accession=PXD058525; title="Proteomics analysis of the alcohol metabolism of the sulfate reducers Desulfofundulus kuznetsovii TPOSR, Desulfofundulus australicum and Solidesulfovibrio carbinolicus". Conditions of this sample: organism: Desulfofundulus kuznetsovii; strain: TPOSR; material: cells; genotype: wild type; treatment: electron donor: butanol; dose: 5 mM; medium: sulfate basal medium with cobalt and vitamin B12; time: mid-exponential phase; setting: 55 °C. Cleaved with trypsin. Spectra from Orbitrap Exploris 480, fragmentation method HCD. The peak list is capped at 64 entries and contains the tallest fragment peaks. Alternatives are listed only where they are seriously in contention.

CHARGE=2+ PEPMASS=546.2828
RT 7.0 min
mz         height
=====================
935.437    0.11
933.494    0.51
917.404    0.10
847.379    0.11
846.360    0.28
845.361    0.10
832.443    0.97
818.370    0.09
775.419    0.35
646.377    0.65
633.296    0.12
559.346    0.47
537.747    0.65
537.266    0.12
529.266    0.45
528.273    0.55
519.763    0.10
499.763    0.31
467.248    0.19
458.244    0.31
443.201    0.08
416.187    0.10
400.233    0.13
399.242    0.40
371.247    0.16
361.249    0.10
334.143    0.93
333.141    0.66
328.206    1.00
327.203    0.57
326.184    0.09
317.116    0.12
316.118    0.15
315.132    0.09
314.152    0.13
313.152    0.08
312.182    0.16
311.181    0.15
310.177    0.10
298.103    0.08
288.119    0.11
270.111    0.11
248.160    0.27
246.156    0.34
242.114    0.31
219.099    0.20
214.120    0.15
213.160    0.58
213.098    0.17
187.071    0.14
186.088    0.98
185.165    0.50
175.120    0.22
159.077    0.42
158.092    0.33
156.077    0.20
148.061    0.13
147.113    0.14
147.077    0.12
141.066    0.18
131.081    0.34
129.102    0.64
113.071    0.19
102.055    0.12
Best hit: GTTGESPTLTK (secure)
Elemental formula: C45H78N12O19 | Calculated mass: 1090.5506 Da | Error: +0.4 ppm | Backbone bonds with an ion: 8 of 10 | From protein: 4-hydroxy-tetrahydrodipicolinate synthase (dapA, A0A1M6B6J5) | Location: 46-56 | Precursor neutral mass: 1090.551 Da | Cleavage: one end was not made by the enzyme | Residues whose order the peaks leave open: G1-T2, P7-T8
Annotation: y1 +K (147.113); y2 +T (248.160); y3 +L (361.249); y5 +PT (559.346); y6 +S (646.377); y7 +E (775.419); y8 +G (832.443); y9 +T (933.494); y9++ (467.248); b2 +GT (159.077); y1-H2O (129.102); y9-H2O++ (458.244); b2-H2O (141.066); b3-H2O (242.114); a2 (131.081); TGE-H2O internal (270.111); TGE internal (288.119); immonium E (102.055)